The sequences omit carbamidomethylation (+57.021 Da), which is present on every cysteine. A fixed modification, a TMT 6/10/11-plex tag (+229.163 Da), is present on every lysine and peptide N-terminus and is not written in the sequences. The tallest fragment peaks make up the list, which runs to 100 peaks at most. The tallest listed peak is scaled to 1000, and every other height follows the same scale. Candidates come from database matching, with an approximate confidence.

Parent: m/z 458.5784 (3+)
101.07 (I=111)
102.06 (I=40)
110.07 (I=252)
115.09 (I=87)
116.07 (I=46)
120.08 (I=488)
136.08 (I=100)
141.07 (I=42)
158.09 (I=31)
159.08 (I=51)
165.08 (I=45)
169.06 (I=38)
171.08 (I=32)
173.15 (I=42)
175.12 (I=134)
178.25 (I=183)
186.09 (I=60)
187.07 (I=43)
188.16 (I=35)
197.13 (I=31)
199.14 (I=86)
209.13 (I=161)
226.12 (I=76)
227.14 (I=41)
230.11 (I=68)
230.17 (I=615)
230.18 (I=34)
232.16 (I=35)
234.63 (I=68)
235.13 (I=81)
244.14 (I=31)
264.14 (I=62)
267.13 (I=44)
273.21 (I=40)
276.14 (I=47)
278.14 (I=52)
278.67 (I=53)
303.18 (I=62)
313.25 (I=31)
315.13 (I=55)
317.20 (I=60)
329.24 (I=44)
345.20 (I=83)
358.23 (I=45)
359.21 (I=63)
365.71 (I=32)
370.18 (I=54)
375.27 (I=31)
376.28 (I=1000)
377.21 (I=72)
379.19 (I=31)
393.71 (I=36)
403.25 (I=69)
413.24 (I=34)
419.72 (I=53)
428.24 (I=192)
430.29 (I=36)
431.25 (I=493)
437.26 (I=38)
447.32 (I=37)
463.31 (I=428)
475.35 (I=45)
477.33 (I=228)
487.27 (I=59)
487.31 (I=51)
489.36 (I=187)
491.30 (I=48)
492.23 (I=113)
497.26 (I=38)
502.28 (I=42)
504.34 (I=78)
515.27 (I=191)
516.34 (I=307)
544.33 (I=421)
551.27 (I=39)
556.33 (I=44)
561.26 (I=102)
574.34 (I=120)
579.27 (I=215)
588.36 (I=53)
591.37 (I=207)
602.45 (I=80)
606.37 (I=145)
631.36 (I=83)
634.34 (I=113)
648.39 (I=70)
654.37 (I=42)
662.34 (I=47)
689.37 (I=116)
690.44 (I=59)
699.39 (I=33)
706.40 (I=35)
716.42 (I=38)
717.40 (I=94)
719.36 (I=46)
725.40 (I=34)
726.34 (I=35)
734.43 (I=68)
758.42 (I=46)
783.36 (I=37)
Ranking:
#1 M[+15.9949]DSFGQSK | firm
Modified residues: oxidation on M1
Elemental formula: C53[13C]8H98N12[15N]2O19S
Theoretical neutral mass: 1372.7062 Da
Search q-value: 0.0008
Species: Desulfitobacterium hafniense
Observed mass: 1372.713 Da
Peak assignments: 101.07 Imm-Q, 120.08 Imm-F, 230.17 cleaved tag, 232.16 y_2^2, 376.28 y_1, 377.21 b_1, 428.24 b_2-64, 463.31 y_2, 492.23 b_2, 515.27 b_3-64, 551.27 a_3, 561.26 b_3-18, 574.34 y_3-17, 579.27 b_3, 591.37 y_3, 631.36 y_4-17, 648.39 y_4, 662.34 b_4-64, 719.36 b_5-64, 726.34 b_4, 783.36 b_5

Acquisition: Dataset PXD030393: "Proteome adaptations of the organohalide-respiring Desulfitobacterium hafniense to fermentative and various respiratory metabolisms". The sample derives from Desulfitobacterium hafniense DCB-2. Recorded for this sample: strain: DCB-2; material: cells; extract: OFF-Gel peptide fraction; fraction: 06. The protease used was trypsin. The fragmentation method was HCD, and the measurements were made on Orbitrap Fusion Lumos.